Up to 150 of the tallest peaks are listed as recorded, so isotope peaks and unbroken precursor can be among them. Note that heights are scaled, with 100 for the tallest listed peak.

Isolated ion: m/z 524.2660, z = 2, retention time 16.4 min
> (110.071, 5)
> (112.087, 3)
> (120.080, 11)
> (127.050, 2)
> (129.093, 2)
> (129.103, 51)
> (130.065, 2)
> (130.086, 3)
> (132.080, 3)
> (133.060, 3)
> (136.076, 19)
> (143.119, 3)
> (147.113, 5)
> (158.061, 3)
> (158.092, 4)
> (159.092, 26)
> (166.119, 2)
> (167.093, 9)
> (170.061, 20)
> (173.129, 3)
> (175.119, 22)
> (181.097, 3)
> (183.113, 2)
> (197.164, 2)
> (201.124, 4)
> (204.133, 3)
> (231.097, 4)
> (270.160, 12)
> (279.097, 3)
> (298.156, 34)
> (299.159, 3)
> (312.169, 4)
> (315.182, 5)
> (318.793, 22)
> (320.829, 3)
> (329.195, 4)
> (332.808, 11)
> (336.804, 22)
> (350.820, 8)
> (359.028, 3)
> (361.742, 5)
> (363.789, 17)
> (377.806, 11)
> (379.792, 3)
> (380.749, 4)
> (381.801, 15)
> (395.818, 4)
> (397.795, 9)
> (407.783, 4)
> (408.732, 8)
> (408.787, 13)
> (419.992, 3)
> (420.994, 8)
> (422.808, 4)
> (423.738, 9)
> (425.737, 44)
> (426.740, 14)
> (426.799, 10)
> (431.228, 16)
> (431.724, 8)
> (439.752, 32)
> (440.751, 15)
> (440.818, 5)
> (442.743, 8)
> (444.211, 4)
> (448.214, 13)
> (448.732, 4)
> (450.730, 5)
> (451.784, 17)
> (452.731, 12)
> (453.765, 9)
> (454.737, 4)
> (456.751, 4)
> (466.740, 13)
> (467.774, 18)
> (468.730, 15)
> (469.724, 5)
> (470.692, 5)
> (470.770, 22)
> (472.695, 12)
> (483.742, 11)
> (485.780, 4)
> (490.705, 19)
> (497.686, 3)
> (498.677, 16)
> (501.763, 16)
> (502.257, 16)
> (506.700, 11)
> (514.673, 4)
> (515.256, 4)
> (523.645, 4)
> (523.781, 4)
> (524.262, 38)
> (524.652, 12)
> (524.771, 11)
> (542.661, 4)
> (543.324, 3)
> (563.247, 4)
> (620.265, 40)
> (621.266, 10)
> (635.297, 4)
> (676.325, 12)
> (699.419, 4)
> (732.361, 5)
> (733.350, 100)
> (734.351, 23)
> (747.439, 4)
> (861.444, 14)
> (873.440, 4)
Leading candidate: WKID[+57.0215]GSER
Estimated probability: 0.70
Peak identities: 112.087 immonium R-NH3 | 158.092 y1-NH3+ | 159.092 immonium W | 175.119 y1+ | 298.156 b2-NH3+ | 299.159 b2-NH3+ 13C | 315.182 b2+ | 431.228 y7++ | 448.214 y4+ | 515.256 prec-H2O++ | 524.262 prec++ | 620.265 y5+ | 621.266 y5+ 13C | 733.350 y6+ | 734.351 y6+ 13C | 861.444 y7+

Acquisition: The peptides result from digestion with trypsin. Which instrument and fragmentation? Orbitrap Fusion Lumos and HCD.